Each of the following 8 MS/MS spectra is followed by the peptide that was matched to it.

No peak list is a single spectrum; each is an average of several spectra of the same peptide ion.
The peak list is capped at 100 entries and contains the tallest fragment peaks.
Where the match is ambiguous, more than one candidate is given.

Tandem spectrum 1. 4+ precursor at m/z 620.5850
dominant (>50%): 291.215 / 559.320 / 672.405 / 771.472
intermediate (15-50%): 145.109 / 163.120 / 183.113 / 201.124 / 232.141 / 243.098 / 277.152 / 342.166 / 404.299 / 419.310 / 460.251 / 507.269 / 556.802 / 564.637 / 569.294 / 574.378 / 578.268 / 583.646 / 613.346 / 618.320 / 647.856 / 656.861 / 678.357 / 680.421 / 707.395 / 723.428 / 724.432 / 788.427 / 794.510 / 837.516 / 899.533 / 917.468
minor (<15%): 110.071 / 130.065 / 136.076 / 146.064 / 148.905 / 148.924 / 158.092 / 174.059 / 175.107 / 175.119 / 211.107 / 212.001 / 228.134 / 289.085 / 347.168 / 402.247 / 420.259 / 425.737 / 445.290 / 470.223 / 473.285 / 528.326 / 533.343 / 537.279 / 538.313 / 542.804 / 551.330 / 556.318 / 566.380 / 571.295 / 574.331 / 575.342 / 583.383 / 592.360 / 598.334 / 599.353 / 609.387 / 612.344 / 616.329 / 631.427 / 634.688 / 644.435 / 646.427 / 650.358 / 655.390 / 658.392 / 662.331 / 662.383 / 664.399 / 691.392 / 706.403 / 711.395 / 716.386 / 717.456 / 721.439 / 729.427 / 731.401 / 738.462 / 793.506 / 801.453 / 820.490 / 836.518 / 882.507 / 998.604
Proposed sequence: [iTRAQ4plex]-NFGDK[iTRAQ4plex]YVLSHLEGISENIR
Reliability: 0.99
Monoisotopic mass: 2478.3111 Da | Matched intensity: 27%
Annotation: {"imm(H)": 110.071, "imm(Y)": 136.076, "whole tag": 145.109, "y1-17": 158.092, "y1": 175.119, "y3": 402.247, "b5(2+)": 425.737, "b6(2+)": 507.269, "b7(2+)": 556.802, "b12(3+)": 564.637, "b4": 578.268, "b13(3+)": 583.646, "b8(2+)": 613.346, "precursor-17(4+)": 616.329, "y5": 618.320, "y15(3+)": 634.688, "b9-18(2+)": 647.856, "int(DK[iTRAQ4plex]YV)": 650.358, "b9(2+)": 656.861, "b10-18(2+)": 716.386, "y6": 731.401, "y7": 788.427, "y8": 917.468}

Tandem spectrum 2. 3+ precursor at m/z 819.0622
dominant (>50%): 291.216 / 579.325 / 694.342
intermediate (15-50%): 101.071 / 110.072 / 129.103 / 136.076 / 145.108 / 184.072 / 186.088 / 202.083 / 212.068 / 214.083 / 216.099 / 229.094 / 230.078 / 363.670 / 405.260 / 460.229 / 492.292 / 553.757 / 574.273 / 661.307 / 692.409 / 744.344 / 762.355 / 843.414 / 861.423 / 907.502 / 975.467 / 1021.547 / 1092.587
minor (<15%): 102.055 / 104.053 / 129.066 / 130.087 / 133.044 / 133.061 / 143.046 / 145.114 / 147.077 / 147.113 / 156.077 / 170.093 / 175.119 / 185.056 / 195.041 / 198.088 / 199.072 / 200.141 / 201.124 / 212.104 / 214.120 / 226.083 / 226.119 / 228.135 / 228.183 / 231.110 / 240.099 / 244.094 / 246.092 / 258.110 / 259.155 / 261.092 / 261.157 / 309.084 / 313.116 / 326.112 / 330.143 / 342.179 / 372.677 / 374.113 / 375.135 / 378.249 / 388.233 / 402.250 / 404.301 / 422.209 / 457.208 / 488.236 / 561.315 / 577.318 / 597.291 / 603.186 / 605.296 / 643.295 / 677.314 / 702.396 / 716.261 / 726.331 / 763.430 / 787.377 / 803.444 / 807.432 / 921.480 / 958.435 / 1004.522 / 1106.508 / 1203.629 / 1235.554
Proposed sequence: [iTRAQ4plex]-SNNNSTVNMEQANSQISSNK[iTRAQ4plex]
Reliability: 0.99
Monoisotopic mass: 2454.1649 Da | Matched intensity: 58%
Annotation: {"imm(Q)": 101.071, "imm(E)": 102.055, "imm(M)": 104.053, "whole tag": 145.108, "int(NS-18)": 184.072, "int(AN)": 186.088, "int(SQ-18)": 198.088, "int(TV)": 201.124, "int(NS)": 202.083, "int(VN)": 214.120, "int(SQ)": 216.099, "int(NN)": 229.094, "int(EQ-18)": 240.099, "int(NM)": 246.092, "int(EQ)": 258.110, "int(ME)": 261.092, "y1": 291.216, "int(NSQ)": 330.143, "int(NME)": 375.135, "y2-17": 388.233, "y2": 405.260, "b3": 460.229, "y3": 492.292, "y4-18": 561.315, "b4": 574.273, "y4": 579.325, "b5-18": 643.295, "b5": 661.307, "y5": 692.409, "b6-18": 744.344, "b6": 762.355, "y6-17": 803.444, "b7-18": 843.414, "b7": 861.423, "y7": 907.502, "b8-17": 958.435, "b8": 975.467, "y8-17": 1004.522, "y8": 1021.547, "y9": 1092.587, "b9": 1106.508, "b10": 1235.554}

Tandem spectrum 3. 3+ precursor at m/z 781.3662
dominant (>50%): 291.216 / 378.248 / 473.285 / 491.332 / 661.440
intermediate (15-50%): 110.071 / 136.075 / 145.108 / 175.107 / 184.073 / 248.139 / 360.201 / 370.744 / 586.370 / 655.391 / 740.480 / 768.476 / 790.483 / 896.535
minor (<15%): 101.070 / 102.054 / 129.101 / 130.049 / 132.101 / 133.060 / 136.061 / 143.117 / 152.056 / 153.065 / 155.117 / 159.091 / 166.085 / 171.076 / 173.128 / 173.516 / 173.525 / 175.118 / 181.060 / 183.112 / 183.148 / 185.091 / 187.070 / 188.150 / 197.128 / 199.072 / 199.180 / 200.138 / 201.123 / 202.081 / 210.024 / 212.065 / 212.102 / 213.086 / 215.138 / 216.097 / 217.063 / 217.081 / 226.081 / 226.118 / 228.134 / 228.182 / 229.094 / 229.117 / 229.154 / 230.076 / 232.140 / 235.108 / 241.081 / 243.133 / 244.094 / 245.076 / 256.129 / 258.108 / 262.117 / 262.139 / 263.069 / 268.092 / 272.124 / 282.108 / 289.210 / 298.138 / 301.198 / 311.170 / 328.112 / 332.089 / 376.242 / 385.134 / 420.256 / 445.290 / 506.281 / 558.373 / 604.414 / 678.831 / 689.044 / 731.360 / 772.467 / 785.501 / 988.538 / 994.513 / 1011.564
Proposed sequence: [iTRAQ4plex]-SQLLS[Phospho]IQDM[Oxidation]S[Phospho]EEGLLSK[iTRAQ4plex]
Reliability: 0.99
Monoisotopic mass: 2341.0769 Da | Matched intensity: 53%
Annotation: {"imm(Q)": 101.070, "imm(E)": 102.054, "whole tag": 145.108, "int(LS-28)": 173.128, "int(LS-18)": 183.112, "int(EG)": 187.070, "int(LS)": 201.123, "int(QD-28)": 216.097, "b1": 232.140, "int(QD)": 244.094, "int(DM[Oxidation])": 263.069, "y1": 291.216, "b2": 360.201, "y2": 378.248, "a3": 445.290, "b3": 473.285, "y3": 491.332, "a4": 558.373, "b4": 586.370, "y4": 604.414, "b5-98": 655.391, "y5": 661.440, "b6-98": 768.476, "y6-18": 772.467, "y6": 790.483, "b7-98": 896.535, "y8-98": 988.538, "b7": 994.513, "b8-98": 1011.564}

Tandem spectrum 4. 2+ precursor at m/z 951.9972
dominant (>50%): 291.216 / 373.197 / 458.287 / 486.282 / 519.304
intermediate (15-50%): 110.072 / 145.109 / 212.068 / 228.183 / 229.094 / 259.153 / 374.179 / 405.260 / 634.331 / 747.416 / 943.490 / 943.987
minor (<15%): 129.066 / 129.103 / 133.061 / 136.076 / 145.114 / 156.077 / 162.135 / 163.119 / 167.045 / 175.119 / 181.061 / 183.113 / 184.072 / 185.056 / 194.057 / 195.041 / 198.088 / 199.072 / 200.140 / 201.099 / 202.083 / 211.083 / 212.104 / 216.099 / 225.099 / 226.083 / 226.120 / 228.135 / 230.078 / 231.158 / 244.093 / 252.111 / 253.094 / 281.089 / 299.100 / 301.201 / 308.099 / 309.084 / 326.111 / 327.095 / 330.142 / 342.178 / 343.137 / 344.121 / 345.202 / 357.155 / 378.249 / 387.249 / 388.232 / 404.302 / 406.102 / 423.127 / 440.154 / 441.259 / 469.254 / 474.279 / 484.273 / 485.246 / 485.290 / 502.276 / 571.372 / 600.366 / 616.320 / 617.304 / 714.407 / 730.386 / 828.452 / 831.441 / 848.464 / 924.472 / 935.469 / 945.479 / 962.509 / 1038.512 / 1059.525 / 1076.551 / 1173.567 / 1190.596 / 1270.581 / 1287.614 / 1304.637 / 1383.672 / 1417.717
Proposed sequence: [iTRAQ4plex]-NNIINNNNTIDNNK[iTRAQ4plex]
Reliability: 0.99
Monoisotopic mass: 1901.9799 Da | Matched intensity: 73%
Annotation: {"whole tag": 145.109, "int(NT-18)": 198.088, "int(NI-28)": 200.140, "int(NN-28)": 201.099, "int(DN-28)": 202.083, "int(NT)": 216.099, "int(NI)": 228.135, "int(NN)": 229.094, "int(DN)": 230.078, "a1": 231.158, "b1": 259.153, "y1": 291.216, "int(NNT)": 330.142, "int(INN)": 342.178, "int(NNN)": 343.137, "int(DNN)": 344.121, "a2": 345.202, "b2": 373.197, "y2-18": 387.249, "y2-17": 388.232, "y2": 405.260, "a3": 458.287, "b3-17": 469.254, "b3": 486.282, "y3-17": 502.276, "y3": 519.304, "y4-18": 616.320, "y4-17": 617.304, "y4": 634.331, "y5-17": 730.386, "y5": 747.416, "y6-17": 831.441, "y6": 848.464, "b7-17": 924.472, "precursor-17(2+)": 943.490, "precursor-17(2+) iso1": 943.987, "y7-17": 945.479, "y7": 962.509, "b8-17": 1038.512, "y8-17": 1059.525, "y8": 1076.551, "y9-17": 1173.567, "y9": 1190.596, "y10-17": 1287.614, "y10": 1304.637, "y11": 1417.717}

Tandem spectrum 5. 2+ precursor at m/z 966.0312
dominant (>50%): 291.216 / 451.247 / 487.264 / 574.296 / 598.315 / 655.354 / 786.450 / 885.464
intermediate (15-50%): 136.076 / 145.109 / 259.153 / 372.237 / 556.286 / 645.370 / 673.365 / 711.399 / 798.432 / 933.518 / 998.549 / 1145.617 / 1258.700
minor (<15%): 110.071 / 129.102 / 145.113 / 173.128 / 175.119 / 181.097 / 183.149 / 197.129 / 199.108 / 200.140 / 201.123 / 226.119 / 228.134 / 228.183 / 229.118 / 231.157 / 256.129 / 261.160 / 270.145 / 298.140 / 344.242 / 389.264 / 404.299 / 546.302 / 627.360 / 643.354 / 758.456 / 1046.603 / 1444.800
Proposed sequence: [iTRAQ4plex]-NLDSVLFLSSLFC[Carbamidomethyl]K[iTRAQ4plex]
Reliability: 0.99
Monoisotopic mass: 1930.0478 Da | Matched intensity: 86% | Source protein: Inositol-3-phosphate synthase 1 (INO1, Q8I3Y8) | Residues: 548-561
Annotation: {"whole tag": 145.109, "int(LS-28)": 173.128, "int(LS)": 201.123, "int(LD)": 229.118, "a1": 231.157, "b1": 259.153, "int(LF)": 261.160, "y1": 291.216, "a2": 344.242, "b2": 372.237, "y2": 451.247, "b3": 487.264, "a4": 546.302, "b4-18": 556.286, "b4": 574.296, "y3": 598.315, "a5": 645.370, "b5-18": 655.354, "b5": 673.365, "y4": 711.399, "a6": 758.456, "b6": 786.450, "y5": 798.432, "y6": 885.464, "b7": 933.518, "y7": 998.549, "b8": 1046.603, "y8": 1145.617, "y9": 1258.700, "y11": 1444.800}

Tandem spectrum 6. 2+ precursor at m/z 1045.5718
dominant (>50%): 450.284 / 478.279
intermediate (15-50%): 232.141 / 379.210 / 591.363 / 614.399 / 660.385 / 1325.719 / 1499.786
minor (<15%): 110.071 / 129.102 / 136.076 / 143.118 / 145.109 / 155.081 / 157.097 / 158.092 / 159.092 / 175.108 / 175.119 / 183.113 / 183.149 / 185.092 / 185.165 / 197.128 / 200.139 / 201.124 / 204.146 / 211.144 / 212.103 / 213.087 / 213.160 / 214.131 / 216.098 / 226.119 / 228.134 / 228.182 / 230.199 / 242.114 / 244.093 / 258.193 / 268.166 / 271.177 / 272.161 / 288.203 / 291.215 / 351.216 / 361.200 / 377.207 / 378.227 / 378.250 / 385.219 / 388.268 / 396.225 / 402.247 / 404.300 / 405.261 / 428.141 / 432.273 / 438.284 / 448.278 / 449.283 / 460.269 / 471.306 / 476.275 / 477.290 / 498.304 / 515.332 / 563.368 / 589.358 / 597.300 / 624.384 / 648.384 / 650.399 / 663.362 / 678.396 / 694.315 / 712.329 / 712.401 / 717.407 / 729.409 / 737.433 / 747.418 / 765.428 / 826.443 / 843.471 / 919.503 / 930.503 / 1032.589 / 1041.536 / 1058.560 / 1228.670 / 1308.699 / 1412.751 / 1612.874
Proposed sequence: [iTRAQ4plex]-SFVLSSPGIQSNDVLNIR
Reliability: 0.99
Monoisotopic mass: 2089.1290 Da | Matched intensity: 83%
Annotation: {"whole tag": 145.109, "int(PG)": 155.081, "int(SP-28)": 157.097, "y1-17": 158.092, "y1": 175.119, "int(LS-18)": 183.113, "int(SP)": 185.092, "int(VL-28)": 185.165, "int(LN-28)": 200.139, "int(LS)": 201.124, "a1": 204.146, "int(VL)": 213.160, "int(QS)": 216.098, "int(LN)": 228.134, "b1": 232.141, "int(SPG)": 242.114, "int(PGI)": 268.166, "y2-17": 271.177, "y2": 288.203, "a2": 351.216, "b2-18": 361.200, "b2": 379.210, "y3-17": 385.219, "int(PGIQ)": 396.225, "y3": 402.247, "a3": 450.284, "b3-18": 460.269, "b3": 478.279, "y4-17": 498.304, "y4": 515.332, "a4": 563.368, "b4": 591.363, "int(PGIQSN)": 597.300, "y5": 614.399, "a5": 650.399, "b5-18": 660.385, "y12(2+)": 663.362, "b5": 678.396, "y6-17": 712.401, "a6": 737.433, "b6-18": 747.418, "b6": 765.428, "y7-17": 826.443, "y7": 843.471, "b8": 919.503, "y8": 930.503, "b9": 1032.589, "y9-17": 1041.536, "y9": 1058.560, "y11": 1228.670, "y12-17": 1308.699, "y12": 1325.719, "y13": 1412.751, "y14": 1499.786, "y15": 1612.874}

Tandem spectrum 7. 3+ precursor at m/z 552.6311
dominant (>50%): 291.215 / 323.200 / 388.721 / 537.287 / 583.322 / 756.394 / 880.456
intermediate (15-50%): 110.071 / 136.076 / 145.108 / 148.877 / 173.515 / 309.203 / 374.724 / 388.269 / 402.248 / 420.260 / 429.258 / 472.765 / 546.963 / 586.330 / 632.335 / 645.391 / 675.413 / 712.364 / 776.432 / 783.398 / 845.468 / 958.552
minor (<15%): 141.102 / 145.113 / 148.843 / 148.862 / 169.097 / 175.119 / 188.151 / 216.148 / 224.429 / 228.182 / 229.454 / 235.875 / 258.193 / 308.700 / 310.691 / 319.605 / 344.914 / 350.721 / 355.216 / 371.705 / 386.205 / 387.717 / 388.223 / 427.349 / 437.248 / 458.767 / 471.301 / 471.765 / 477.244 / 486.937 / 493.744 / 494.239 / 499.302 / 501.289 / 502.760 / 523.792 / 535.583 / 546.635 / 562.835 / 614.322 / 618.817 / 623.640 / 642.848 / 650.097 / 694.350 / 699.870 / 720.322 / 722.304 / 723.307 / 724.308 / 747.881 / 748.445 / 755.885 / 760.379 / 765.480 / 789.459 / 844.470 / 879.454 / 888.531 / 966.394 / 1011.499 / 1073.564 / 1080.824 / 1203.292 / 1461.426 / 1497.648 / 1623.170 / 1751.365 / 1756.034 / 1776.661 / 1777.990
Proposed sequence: [iTRAQ4plex]-NNK[iTRAQ4plex]MPAEYEK[iTRAQ4plex]
Reliability: 0.99
Monoisotopic mass: 1654.8714 Da | Matched intensity: 43%
Annotation: {"imm(Y)": 136.076, "int(PA-28)": 141.102, "whole tag": 145.108, "int(PA)": 169.097, "y1": 291.215, "b3(2+)": 323.200, "b4(2+)": 388.721, "y2-18": 402.248, "y2": 420.260, "b5(2+)": 437.248, "b6(2+)": 472.765, "b7(2+)": 537.287, "y3": 583.322, "b8(2+)": 618.817, "b3": 645.391, "y4-18": 694.350, "y4": 712.364, "a4": 748.445, "b4": 776.432, "y5": 783.398, "y6": 880.456, "y7": 1011.499, "b7": 1073.564}

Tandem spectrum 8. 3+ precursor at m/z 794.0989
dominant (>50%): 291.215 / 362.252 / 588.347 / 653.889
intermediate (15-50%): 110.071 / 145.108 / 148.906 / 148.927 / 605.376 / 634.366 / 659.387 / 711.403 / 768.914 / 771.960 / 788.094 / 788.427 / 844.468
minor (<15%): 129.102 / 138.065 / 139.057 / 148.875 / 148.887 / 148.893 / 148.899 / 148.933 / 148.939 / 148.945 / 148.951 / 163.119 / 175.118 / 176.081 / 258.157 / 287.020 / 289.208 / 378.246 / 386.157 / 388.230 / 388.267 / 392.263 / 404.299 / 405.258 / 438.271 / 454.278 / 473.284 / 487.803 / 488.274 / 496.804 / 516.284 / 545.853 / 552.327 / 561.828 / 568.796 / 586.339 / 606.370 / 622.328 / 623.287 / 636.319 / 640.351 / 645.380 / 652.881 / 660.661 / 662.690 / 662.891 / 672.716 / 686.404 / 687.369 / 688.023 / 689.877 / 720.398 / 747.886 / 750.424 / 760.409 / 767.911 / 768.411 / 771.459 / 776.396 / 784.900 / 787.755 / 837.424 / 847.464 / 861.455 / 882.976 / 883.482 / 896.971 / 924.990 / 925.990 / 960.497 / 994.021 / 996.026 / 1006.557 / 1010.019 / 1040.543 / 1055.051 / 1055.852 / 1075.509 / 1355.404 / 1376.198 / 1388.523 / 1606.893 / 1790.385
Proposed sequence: [iTRAQ4plex]-RPLRPQVVTDDDGQAPEAK[iTRAQ4plex]
Reliability: 0.99
Monoisotopic mass: 2379.2750 Da | Matched intensity: 50%
Annotation: {"whole tag": 145.108, "y1": 291.215, "y2": 362.252, "b6-17(2+)": 438.271, "y3-18": 473.284, "b7-17(2+)": 487.803, "b8(2+)": 545.853, "y4": 588.347, "b10-17(2+)": 645.380, "b10(2+)": 653.889, "y5": 659.387, "b11(2+)": 711.403, "b12-17(2+)": 760.409, "b12(2+)": 768.914, "precursor-18(3+)": 788.094, "precursor-17(3+)": 788.427, "y7": 844.468, "b14(2+)": 861.455, "b15(2+)": 896.971, "b17(2+)": 1010.019, "y18(2+)": 1040.543}

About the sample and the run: Species of origin: Plasmodium falciparum. Fragmentation technique: HCD.